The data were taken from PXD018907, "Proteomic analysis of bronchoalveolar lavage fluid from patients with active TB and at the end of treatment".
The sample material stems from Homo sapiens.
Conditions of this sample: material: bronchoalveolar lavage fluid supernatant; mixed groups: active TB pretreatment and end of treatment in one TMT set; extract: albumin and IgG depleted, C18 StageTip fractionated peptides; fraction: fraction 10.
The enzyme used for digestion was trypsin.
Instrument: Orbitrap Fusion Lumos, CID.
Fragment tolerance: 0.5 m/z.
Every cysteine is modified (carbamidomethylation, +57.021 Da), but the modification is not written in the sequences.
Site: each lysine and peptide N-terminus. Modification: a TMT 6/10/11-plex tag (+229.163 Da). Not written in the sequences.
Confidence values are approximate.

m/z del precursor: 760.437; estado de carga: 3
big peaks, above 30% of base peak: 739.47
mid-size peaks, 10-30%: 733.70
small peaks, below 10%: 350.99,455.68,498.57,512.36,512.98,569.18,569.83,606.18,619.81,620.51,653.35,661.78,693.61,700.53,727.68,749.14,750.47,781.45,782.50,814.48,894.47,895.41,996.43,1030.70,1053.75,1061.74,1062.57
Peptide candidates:
* LKPLLNTM[Oxidation]IQSNYNR (99%)
Formula: C95[13C]8H173N25[15N]2O28S; Theoretical neutral mass: 2278.2873 Da; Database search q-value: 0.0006; Protein: Transcobalamin-1 (TCN1, P20061); Position in protein: 36-50; Taxon: Homo sapiens
Assigned peaks: 653.35: y5; 781.45: y6; 569.83: b6²⁺; 693.61: b8²⁺